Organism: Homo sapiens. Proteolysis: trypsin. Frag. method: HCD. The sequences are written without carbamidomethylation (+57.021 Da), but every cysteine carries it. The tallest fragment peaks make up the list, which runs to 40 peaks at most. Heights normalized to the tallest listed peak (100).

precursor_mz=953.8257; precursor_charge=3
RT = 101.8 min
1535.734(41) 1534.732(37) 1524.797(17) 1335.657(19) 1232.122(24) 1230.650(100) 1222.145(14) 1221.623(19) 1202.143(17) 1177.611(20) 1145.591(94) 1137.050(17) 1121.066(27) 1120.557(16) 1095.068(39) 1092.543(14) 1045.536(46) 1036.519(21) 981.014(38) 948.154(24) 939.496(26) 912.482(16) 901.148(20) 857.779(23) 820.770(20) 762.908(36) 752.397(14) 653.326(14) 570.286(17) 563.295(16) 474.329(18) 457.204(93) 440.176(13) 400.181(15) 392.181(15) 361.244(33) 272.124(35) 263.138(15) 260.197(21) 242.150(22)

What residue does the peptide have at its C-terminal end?
K, lysine.

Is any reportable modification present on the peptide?
Yes. To be listed: carbamylation on the N-terminus.

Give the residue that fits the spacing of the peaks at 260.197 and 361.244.
The gap amounts to 101.047; the matching residue is threonine (T) at residue mass 101.048.

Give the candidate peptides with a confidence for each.
[Carbamyl]-DLQGLTVEHAIDSFREGETMILTLK (confidence 0.99)

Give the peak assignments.
260.197 y2
361.244 y3
474.329 y4
1524.797 y13
762.908 y13++
912.482 y16++
981.014 y17++
1045.536 y18++
1095.068 y19++
1145.591 y20++
1202.143 y21++
1230.650 y22++
820.770 y22+++
901.148 y24+++
272.124 b2
400.181 b3
457.204 b4
570.286 b5
1036.519 b9
1335.657 b12
1221.623 y22-H2O++
1222.145 y22-NH3++
440.176 b4-NH3
653.326 b6-H2O
752.397 b7-H2O
948.154 precursor-NH3+++
242.150 int(LQ)